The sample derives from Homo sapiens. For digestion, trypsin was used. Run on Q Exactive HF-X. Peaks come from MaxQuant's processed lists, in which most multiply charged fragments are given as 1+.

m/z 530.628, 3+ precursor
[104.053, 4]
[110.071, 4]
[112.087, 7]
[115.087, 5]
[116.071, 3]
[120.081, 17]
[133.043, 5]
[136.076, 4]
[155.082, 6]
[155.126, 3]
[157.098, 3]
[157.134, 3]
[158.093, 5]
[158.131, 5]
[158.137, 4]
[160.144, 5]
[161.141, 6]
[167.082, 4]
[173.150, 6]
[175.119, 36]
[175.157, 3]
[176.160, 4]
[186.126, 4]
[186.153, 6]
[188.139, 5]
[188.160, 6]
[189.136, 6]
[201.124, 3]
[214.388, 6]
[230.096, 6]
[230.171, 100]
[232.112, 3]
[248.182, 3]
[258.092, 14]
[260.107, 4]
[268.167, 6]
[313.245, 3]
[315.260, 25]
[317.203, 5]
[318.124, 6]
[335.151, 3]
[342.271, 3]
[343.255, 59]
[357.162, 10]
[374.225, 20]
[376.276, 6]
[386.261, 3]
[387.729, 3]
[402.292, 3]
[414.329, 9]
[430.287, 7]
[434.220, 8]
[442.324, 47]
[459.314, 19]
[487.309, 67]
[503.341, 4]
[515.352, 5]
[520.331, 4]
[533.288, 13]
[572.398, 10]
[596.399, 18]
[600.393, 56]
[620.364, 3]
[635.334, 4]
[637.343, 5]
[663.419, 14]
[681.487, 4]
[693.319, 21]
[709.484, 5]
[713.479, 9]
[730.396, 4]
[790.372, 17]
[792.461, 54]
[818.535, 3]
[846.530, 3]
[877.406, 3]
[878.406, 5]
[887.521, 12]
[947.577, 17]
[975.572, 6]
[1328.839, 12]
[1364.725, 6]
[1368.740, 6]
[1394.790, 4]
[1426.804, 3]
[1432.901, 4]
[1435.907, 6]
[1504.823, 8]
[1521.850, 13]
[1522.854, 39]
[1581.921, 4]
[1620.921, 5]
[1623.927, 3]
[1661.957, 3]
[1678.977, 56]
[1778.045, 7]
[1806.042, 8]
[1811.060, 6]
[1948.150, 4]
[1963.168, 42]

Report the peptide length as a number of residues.
12 amino acid residues.

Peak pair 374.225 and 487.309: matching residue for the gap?
Delta = 113.084; match: leucine or isoleucine (L/I) (residue mass 113.084).

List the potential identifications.
(tmt)-GSIIISPC(cam)VVC(cam)R, probability 98%

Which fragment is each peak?
112.09 is imm R-NH3, 133.04 is imm C(cam), 158.09 is y1-NH3, 175.12 is y1, 230.17 is cleaved tag, 318.12 is y2-NH3, 335.15 is y2, 357.16 is int PC(cam)V, 374.23 is b2, 434.22 is y3, 459.31 is a3, 487.31 is b3, 533.29 is y4, 572.40 is a4, 600.39 is b4, 693.32 is y5, 713.48 is b5, 790.37 is y6, 877.41 is y7

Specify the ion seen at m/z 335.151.
At m/z 335.151: y2, corresponding to the last 2 residues (CR), charge 1+.